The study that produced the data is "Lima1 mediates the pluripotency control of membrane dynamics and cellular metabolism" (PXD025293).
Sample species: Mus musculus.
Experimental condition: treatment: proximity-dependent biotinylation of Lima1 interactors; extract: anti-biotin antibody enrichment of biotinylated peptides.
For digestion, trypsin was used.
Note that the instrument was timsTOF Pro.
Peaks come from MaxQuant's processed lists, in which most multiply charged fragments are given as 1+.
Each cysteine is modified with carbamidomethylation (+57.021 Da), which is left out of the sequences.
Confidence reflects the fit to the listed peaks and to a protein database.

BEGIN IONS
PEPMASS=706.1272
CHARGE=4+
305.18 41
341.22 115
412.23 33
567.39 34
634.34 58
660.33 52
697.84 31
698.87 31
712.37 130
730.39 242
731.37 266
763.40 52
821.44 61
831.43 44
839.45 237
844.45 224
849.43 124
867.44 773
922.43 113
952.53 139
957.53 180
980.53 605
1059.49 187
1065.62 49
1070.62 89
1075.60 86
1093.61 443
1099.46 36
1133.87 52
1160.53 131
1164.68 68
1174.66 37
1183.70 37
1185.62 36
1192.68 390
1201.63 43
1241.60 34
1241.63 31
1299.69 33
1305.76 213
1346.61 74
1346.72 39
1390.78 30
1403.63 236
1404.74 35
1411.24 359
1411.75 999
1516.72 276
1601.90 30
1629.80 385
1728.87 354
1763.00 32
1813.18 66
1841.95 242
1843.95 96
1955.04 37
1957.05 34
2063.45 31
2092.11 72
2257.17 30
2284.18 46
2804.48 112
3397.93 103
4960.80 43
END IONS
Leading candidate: EFRPLSHLLVLLGWTHCQSLESAK
Reliability: secure
Modifications: only the fixed ones
Formula: C128H201N35O35S
Mass error: +1.8 ppm
Explained intensity: 77%
Cleavages seen: 14 of 23
Protein: Zinc finger FYVE domain-containing protein 26 (Zfyve26, Q5DU37)
Precursor neutral mass: 2820.480 Da
Stretches of unproven order: F2-S6, C17-Q18, S19-E21, S22-K24
Peak annotations: y3 305.18 | y6 634.34 | b6-H2O 712.37 | b6 730.39 | a7 839.45 | b7-H2O 849.43 | b7 867.44 | y8 922.43 | a8 952.53 | b8 980.53 | y9 1059.49 | a9 1065.62 | b9-H2O 1075.60 | b9 1093.61 | y10 1160.53 | a10 1164.68 | b10-H2O 1174.66 | b20-H2O++ 1185.62 | b10 1192.68 | b11 1305.76 | y11 1346.61 | y23++ 1346.72 | y12 1403.63 | precursor++ 1411.24 | precursor++ 13C 1411.75 | y13 1516.72 | y14 1629.80 | y15 1728.87 | b15 1763.00 | y16 1841.95 | y17 1955.04 | y18 2092.11 | b19-H2O 2257.17